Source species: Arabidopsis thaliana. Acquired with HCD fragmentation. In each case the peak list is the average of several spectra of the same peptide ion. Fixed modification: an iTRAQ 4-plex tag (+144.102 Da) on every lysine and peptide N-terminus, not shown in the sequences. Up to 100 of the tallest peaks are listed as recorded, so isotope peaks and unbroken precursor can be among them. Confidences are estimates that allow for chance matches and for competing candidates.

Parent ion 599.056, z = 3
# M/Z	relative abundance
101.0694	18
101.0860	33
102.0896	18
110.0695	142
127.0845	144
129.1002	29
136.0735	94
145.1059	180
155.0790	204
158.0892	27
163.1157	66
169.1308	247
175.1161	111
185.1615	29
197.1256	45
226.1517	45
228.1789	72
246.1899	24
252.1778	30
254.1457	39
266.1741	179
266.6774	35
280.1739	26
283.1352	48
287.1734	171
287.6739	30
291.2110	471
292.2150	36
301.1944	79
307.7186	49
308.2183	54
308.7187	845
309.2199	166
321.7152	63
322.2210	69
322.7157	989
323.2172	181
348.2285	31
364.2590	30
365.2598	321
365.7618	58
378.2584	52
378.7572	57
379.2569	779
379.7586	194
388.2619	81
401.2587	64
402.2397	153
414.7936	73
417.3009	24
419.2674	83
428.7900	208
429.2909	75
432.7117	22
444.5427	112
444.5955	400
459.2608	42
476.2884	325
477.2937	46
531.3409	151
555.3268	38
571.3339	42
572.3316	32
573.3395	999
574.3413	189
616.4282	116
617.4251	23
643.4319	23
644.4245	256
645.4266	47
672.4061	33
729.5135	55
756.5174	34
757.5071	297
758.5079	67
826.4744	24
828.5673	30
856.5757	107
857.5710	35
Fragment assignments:
* 573.3395 = y4
* 322.7157 = b3++
* 379.2569 = b4++
* 291.2110 = y1
* 476.2884 = y3
* 757.5071 = b4
* 644.4245 = b3
* 169.1308 = int. PV-CO
* 428.7900 = b5++
* 155.0790 = int. GP
* 379.7586 = b4++ iso1
* 574.3413 = y4 iso1
* 323.2172 = b3++ iso1
* 145.1059 = tag ion
* 266.1741 = b2++
* 287.1734 = y4++
* 402.2397 = y2-NH3
* 531.3409 = b2
* 127.0845 = int. GP-CO
* 616.4282 = a3
* 856.5757 = b5
* 419.2674 = y2
* 429.2909 = b5++ iso1
* 758.5079 = b4 iso1
* 401.2587 = y2-H2O
* 729.5135 = a4
* 283.1352 = int. PGQ
* 645.4266 = b3 iso1
* 477.2937 = y3 iso1
* 197.1256 = int. PV
* 459.2608 = y3-NH3
* 254.1457 = int. GPV
* 555.3268 = y4-H2O
* 292.2150 = y1 iso1
* 857.5710 = b5 iso1
* 266.6774 = b2++ iso1
* 672.4061 = y5
* 287.6739 = y4++ iso1
* 828.5673 = a5
* 417.3009 = b1
* 826.4744 = y7
* 617.4251 = a3 iso1
* 101.0694 = imm. Q
Call: KNILVIGPVPGQK
Est. probability: 99%
Other possibilities: none
Modified residues: only the fixed ones; Molecular formula: C75[13C]9H147N20[15N]3O19; Backbone bonds with an ion: 11 of 12; Organism: Arabidopsis thaliana; Order taken from the database: G7-P8